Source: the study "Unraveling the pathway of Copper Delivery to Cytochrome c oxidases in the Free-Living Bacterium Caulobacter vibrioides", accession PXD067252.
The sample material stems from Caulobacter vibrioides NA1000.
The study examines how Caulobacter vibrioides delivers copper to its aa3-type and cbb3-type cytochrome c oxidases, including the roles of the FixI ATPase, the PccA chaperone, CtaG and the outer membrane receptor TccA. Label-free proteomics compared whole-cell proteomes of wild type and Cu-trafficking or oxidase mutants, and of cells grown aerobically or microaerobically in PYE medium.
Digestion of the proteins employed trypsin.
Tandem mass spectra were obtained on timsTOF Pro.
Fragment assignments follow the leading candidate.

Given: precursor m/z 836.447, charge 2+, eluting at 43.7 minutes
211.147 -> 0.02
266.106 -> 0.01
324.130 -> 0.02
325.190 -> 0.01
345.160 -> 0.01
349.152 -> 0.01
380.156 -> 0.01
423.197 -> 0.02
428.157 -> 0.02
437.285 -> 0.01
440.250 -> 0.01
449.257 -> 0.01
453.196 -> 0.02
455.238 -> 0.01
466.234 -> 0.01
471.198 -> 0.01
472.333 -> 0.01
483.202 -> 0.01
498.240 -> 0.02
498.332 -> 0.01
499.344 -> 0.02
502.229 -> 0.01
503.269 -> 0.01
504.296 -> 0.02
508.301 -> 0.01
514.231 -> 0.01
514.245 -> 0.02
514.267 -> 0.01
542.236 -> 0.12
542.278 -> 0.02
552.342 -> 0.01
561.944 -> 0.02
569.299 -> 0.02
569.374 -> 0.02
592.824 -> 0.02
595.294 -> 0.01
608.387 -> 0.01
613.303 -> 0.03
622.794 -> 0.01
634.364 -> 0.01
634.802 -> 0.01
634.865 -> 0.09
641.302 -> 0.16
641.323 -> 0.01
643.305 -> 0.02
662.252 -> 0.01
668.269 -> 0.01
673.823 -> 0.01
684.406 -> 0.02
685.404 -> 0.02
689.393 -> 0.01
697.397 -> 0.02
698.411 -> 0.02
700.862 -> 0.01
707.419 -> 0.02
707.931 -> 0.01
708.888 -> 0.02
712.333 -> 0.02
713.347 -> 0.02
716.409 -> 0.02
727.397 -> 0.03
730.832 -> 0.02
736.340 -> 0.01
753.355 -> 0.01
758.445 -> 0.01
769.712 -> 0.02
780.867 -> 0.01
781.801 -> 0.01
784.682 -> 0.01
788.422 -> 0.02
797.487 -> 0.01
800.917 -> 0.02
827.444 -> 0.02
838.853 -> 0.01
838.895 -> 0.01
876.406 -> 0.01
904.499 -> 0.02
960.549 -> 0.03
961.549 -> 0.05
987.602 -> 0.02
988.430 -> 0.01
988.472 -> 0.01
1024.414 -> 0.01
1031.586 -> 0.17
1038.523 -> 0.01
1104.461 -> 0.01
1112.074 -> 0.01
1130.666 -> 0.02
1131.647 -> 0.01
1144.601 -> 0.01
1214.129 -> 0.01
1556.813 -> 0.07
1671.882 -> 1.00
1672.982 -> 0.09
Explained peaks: y4 498.332, y5 +A 569.374, y6 +D 684.406, y7 +L 797.487, y8 +Y 960.549, y9 +A 1031.586, y10 +V 1130.666, y11++ +H 634.364, y13++ +AD 727.397, y14++ +F 800.917, b5 542.236, b6 +V 641.302, b7 +A 712.333, b9 +YL 988.472, b13++ 700.862, b14 +R 1556.813, y5-NH3 552.342, a6 613.303, p-H2O++ 827.444, p 1671.882, ADH internal 324.130, ADHV internal 423.197, FADH internal 471.198
Likeliest peptide: AFADHVAYLDALLRP
Assignment confidence: confident, 99%
Mods: none
Bond coverage: 12 of 14
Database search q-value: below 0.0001
Protein match: MarR/EmrR family transcriptional regulator (CCNA_00924, A0A0H3C5Y3)
Location: 78-92
Observed mass: 1670.879 Da
Residues whose order the peaks leave open: A3-D4